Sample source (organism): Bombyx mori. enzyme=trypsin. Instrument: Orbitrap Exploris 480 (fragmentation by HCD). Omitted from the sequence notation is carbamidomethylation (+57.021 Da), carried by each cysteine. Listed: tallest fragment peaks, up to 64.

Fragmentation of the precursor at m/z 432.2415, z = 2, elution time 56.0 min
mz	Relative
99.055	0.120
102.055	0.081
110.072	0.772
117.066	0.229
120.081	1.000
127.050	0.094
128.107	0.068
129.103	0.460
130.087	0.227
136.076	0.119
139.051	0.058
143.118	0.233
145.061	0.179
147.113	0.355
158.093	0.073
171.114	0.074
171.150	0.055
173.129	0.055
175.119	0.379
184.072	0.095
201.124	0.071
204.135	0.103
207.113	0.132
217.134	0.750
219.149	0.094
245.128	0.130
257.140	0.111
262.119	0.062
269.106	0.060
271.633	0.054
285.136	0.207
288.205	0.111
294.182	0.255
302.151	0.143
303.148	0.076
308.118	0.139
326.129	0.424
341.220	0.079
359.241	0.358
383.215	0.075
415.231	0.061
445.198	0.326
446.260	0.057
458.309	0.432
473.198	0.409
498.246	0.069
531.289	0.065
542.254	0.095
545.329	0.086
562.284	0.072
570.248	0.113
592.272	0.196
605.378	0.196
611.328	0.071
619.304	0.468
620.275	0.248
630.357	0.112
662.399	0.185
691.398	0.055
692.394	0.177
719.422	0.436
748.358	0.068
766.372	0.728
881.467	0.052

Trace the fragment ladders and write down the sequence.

With a charge of 2+, the precursor at m/z 432.2415 amounts to 862.468 Da as a neutral molecule.

The y ladder begins at 19.018 (water plus a proton) and is read from the C-terminus:
y1 175.119: +156.101 = R
y2 288.205: +113.086 = L/I
y3 359.241: +71.036 = A
y4 458.309: +99.068 = V
y5 605.378: +147.069 = F
y6 662.399: +57.021 = G
y7 719.422: +57.023 = G
Step from the last y ion to MH+: 144.05 = a gap that could be G + S

What the steps support is [gap 144.05]GGFVALR; they leave the rest open. L stands for leucine or isoleucine, which have the same mass.

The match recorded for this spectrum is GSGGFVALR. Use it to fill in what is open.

144.05 Da is GS, whose residues add up to 144.053.
Total: 862.466 Da calculated, 862.468 Da from the precursor.

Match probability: 99%
Peaks accounted for: 175.119 y1 | 288.205 y2 | 359.241 y3 | 458.309 y4 | 605.378 y5 | 662.399 y6 | 719.422 y7 | 145.061 b2 | 158.093 y1-17 | 127.050 b2-18 | 184.072 b3-18 | 117.066 a2 | 262.119 internal-GGF | 120.081 imm. F